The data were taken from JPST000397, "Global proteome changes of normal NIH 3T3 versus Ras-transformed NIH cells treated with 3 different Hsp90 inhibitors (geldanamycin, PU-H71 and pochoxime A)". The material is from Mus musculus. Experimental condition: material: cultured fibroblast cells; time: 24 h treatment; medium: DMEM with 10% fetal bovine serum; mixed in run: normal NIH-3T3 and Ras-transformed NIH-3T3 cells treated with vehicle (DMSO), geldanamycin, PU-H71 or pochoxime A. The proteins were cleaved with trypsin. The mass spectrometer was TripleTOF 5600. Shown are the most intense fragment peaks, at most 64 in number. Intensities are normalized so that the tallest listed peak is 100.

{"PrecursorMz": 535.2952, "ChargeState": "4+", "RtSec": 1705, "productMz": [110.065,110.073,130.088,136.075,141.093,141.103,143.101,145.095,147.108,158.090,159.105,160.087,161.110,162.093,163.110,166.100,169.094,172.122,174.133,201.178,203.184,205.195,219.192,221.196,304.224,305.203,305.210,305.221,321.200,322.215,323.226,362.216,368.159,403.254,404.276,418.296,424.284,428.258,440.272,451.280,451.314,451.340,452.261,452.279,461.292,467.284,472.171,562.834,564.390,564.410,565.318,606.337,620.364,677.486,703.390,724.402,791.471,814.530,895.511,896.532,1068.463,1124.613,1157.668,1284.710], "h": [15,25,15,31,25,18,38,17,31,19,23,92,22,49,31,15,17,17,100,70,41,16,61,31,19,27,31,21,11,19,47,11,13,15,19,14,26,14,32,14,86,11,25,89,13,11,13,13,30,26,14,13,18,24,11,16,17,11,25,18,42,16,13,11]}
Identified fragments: b1 (452.279), y1 (451.314), tag ion (305.210), a1 (424.284), y2 (564.410), imm(H) (110.073), y3 (677.486), b3 (620.364), y10++ (724.402), y4 (814.530)
Assignment: (+304.21)-FPAASSDNTEHLIK(+304.21) (99%)
Molecular formula: C81[13C]14H152N24[15N]2O29; Monoisotopic mass: 2137.1629 Da; Mass error: -5.2 ppm; Matched intensity: 21%; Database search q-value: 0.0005; Protein: Phosphatidylinositol 3-kinase regulatory subunit alpha (Pik3r1, P26450); Residues: 275-288; Observed mass: 2137.152 Da; Stretches of unproven order: P2-A3, S5-E10